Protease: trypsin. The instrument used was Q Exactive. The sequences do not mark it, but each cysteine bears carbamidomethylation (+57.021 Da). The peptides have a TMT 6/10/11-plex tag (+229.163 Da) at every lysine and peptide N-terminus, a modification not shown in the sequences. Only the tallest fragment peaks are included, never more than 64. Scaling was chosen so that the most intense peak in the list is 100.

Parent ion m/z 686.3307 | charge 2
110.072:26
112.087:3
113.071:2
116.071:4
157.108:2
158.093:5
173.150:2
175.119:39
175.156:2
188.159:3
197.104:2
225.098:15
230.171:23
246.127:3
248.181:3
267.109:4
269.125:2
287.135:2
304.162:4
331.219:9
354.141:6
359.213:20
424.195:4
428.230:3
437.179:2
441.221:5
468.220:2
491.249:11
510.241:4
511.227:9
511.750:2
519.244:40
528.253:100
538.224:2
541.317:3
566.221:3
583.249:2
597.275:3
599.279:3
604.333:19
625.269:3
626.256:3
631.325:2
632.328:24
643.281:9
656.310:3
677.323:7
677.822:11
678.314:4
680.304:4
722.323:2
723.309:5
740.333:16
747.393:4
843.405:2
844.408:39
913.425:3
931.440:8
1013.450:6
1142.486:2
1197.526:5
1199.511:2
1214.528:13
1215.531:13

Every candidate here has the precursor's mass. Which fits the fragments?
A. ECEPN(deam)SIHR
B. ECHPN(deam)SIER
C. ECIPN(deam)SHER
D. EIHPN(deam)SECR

ECIPN(deam)SHER, choice C. A count of matched b and y ions gives 6 for A, 8 for B, 13 for C and 5 for D.

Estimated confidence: 99%
Fragment assignments: [(528.253, "y4"), (519.244, "b2"), (175.119, "y1"), (844.408, "b5"), (110.072, "H immonium"), (632.328, "b3"), (230.171, "intact tag"), (359.213, "b1"), (604.333, "a3"), (740.333, "y6"), (225.098, "internal-SH"), (491.249, "a2"), (677.822, "precursor-NH3(2+)"), (511.227, "y4-NH3"), (643.281, "y5"), (331.219, "a1"), (931.440, "b6"), (677.323, "precursor-H2O(2+)"), (354.141, "internal-SHE"), (1013.450, "y8"), (723.309, "y6-NH3"), (158.093, "y1-NH3"), (441.221, "y3"), (424.195, "y3-NH3"), (510.241, "y4-H2O"), (304.162, "y2"), (267.109, "internal-HE"), (626.256, "y5-NH3"), (566.221, "internal-PN(deam)SHE"), (625.269, "y5-H2O"), (112.087, "R-NH3 immonium"), (913.425, "b6-H2O"), (599.279, "b8(2+)"), (287.135, "y2-NH3"), (437.179, "internal-PN(deam)SH"), (157.108, "y1-H2O"), (722.323, "y6-H2O"), (197.104, "internal-SH-CO")]